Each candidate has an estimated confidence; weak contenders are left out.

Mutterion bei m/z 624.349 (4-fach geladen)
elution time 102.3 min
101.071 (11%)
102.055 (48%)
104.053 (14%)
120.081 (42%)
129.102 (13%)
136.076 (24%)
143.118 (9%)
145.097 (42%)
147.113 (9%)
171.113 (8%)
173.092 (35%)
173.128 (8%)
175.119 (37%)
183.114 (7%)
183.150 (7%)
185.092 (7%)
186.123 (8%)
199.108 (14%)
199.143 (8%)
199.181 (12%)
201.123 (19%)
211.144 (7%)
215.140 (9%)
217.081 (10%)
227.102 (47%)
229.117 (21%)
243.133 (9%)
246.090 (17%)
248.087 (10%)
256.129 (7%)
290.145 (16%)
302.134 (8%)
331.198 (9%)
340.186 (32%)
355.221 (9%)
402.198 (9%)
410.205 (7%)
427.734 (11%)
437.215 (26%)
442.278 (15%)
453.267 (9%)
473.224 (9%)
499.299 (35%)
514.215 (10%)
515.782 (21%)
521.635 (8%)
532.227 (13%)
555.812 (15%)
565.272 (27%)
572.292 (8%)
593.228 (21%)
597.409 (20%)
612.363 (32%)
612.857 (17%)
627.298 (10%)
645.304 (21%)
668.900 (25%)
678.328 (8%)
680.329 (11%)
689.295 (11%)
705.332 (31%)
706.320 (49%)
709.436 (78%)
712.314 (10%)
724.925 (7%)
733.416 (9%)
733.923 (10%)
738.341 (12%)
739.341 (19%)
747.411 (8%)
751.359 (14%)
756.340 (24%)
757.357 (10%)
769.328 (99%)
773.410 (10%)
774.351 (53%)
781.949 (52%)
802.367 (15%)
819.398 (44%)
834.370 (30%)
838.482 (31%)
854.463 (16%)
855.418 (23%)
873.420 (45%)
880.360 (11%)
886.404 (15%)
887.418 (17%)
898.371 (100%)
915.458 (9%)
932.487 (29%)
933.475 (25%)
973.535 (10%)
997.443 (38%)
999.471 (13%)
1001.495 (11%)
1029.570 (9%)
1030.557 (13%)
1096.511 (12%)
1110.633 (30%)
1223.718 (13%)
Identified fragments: 102.055: imm E; 175.119: y(1)+; 340.186: int. LPE; 355.221: y(7)++; 402.198: int. SK[Carbamidomethyl]E; 410.205: b(7)++; 442.278: y(4)+; 499.299: y(5)+; 521.635: y(14)+++; 555.812: y(10)++; 593.228: b(5)+; 612.363: y(11)++; 668.900: y(12)++; 689.295: b(6)-NH3+; 706.320: b(6)+; 709.436: y(7)+; 733.416: y(13)++; 733.923: y(13)++ iso1; 781.949: y(14)++; 802.367: b(7)-NH3+; 819.398: b(7)+; 838.482: y(8)+; 915.458: b(8)-NH3+; 932.487: b(8)+; 933.475: b(16)-NH3++; 1110.633: y(10)+; 1223.718: y(11)+
Hits:
* NPDEHIILPEIISK[Carbamidomethyl]EPLGPAVR (medium)
Precursor neutral mass: 2493.367 Da

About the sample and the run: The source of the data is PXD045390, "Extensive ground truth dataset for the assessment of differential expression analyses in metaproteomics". Protease for the digest: trypsin. Fragment spectra were generated by HCD and measured on Orbitrap Exploris 480.